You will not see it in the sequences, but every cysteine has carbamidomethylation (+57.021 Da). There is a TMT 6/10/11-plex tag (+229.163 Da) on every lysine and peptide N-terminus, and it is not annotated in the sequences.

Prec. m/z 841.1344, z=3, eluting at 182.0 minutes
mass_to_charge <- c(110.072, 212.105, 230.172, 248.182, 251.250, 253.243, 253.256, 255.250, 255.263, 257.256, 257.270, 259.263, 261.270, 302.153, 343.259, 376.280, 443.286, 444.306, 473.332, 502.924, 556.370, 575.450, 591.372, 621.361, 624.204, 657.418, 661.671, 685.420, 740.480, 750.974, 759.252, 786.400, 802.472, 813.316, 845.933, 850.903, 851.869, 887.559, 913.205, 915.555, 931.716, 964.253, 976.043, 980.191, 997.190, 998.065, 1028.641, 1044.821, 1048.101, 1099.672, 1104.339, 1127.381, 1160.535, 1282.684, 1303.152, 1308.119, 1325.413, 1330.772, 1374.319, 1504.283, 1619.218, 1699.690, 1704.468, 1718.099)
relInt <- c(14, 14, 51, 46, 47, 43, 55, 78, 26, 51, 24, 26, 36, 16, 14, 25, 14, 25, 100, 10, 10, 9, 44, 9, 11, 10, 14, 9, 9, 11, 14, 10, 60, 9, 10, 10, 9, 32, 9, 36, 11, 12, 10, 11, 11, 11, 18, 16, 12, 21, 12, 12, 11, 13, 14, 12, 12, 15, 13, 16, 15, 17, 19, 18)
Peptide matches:
1) LTFPGGILAGCSPGFMNVPK (0.90)
Elemental formula: C110[13C]8H187N25[15N]2O29S2
Calculated mass: 2520.3639 Da
Precursor error: +6.9 ppm
Intensity explained: 33%
Backbone bonds with an ion: 9 of 19
Explained peaks:
int. PGG: 212.11
tag ion: 230.17
int. FPG: 302.15
b1: 343.26
y1: 376.28
b2: 444.31
y2: 473.33
b3: 591.37
b6: 802.47
a7: 887.56
b7: 915.56
b8: 1028.64
b9: 1099.67

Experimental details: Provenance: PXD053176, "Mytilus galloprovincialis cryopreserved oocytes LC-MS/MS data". Sample organism: Mytilus galloprovincialis. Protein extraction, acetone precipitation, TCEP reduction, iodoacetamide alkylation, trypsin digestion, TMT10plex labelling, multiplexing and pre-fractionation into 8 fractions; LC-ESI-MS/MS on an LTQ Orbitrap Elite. Experimental condition: material: oocytes; multiplexed conditions: seawater control, DMSO 1.5 M, ethylene glycol 1.5 M, each cryoprotectant with flash freezing or monitored slow freezing; fraction: 8. The protease used was trypsin. Measurements were performed with LTQ Orbitrap Elite as the instrument.